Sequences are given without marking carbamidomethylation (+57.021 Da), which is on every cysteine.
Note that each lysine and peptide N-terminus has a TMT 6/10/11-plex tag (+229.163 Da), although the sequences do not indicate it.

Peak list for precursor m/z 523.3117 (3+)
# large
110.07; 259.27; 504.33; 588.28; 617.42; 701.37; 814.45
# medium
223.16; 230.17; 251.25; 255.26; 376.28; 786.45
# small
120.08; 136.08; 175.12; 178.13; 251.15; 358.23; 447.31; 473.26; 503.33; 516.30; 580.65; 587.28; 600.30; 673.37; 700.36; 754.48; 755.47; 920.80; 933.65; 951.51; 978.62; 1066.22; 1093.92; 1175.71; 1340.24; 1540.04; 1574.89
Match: QDDLIHLGAK - 99%
Formula: C64[13C]8H120N16[15N]2O20 | Precursor error: -0.2 ppm | Bonds covered: 9 of 9 | Protein match: Peptidase S54 rhomboid domain-containing protein (MGAL_10B089601, A0A8B6CKT6) | Organism: Mytilus galloprovincialis
Peak assignments: 110.07 -> imm H; 223.16 -> int IH-CO; 230.17 -> intact tag; 251.15 -> int IH; 358.23 -> b1; 376.28 -> y1; 447.31 -> y2; 473.26 -> b2; 504.33 -> y3; 588.28 -> b3; 617.42 -> y4; 673.37 -> a4; 701.37 -> b4; 754.48 -> y5; 786.45 -> a5; 814.45 -> b5; 951.51 -> b6

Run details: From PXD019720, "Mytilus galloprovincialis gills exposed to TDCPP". The sample was prepared from Mytilus galloprovincialis. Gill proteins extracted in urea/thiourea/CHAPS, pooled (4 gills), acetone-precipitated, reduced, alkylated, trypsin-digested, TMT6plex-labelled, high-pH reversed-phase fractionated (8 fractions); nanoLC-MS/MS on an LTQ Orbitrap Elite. Protein cleavage by trypsin. Spectrometer: LTQ Orbitrap Elite.